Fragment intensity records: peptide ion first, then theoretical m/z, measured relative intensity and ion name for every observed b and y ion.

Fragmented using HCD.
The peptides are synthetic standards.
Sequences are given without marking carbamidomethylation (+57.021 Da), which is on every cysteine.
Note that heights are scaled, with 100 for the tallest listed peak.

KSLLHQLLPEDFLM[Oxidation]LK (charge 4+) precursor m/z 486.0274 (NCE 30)
147.113 8 y1
260.197 17 y2
260.662 3 y4++
334.196 10 y5++
354.214 26 b6++
407.232 42 y3
410.756 60 b7++
442.302 3 b4
467.298 100 b8++
504.757 6 y8++
515.824 14 b9++
520.316 66 y4
579.361 8 b5
580.345 10 b10++
637.859 22 b11++
667.385 27 y5
707.420 9 b6
711.393 4 b12++
782.412 33 y6
820.504 17 b7
911.454 4 y7
933.588 40 b8

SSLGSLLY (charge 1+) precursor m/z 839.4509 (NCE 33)
175.071 15 b2
182.081 23 y1
288.155 27 b3
295.165 100 y2
345.177 81 b4
432.209 62 b5
545.293 96 b6
658.377 31 b7
665.387 12 y6

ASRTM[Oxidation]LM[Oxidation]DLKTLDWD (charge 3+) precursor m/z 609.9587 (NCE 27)
134.045 35 y1
159.076 4 b2
282.134 3 b5++
320.124 14 y2
338.676 7 b6++
412.194 7 b7++
469.707 10 b8++
563.261 5 b5
640.820 7 b11++
676.345 8 b6
697.363 11 b12++
754.876 100 b13++
777.378 4 y6
823.380 5 b7
847.916 13 b14++
890.462 4 y7
938.407 9 b8
1005.489 10 y8
1051.491 11 b9

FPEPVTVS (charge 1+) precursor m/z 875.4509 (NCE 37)
245.128 42 b2
306.166 14 y3
374.171 61 b3
471.224 15 b4
502.287 100 y5
570.292 42 b5
631.330 5 y6
671.340 23 b6
728.383 10 y7
770.408 22 b7

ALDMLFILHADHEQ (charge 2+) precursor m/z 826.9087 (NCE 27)
147.076 10 y1
185.128 14 b2
276.119 7 y2
300.155 66 b3
413.178 23 y3
431.196 43 b4
481.738 1 y8++
528.205 14 y4
544.280 36 b5
555.272 14 y9++
599.242 35 y5
611.814 13 y10++
677.335 30 y11++
689.353 17 b12++
691.348 43 b6
734.848 34 y12++
736.301 72 y6
753.874 54 b13++
791.390 9 y13++
804.432 27 b7
849.385 77 y7
917.516 8 b8
962.469 56 y8
1054.575 13 b9
1109.537 100 y9
1125.613 7 b10
1222.621 29 y10
1240.639 12 b11
1353.662 7 y11
1377.698 11 b12
1468.689 13 y12
1506.741 5 b13

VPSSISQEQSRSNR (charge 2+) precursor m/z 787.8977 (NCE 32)
175.119 26 y1
284.160 3 b3
289.162 4 y2
371.193 4 b4
376.194 16 y3
484.277 6 b5
502.747 6 y8++
546.263 4 y9++
602.805 5 y10++
646.321 14 y11++
689.837 19 y12++
738.363 100 y13++
747.386 19 y6
828.410 12 b8
1004.487 5 y8
1091.519 13 y9
1199.601 6 b11
1400.676 13 b13

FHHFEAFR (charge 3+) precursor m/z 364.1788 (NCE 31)
175.119 54 y1
211.600 4 b3++
285.135 71 b2
322.187 32 y2
349.656 2 b5++
393.224 100 y3
403.701 46 y6++
422.194 64 b3
472.230 10 y7++
522.267 72 y4
569.262 3 b4
669.336 96 y5
806.394 36 y6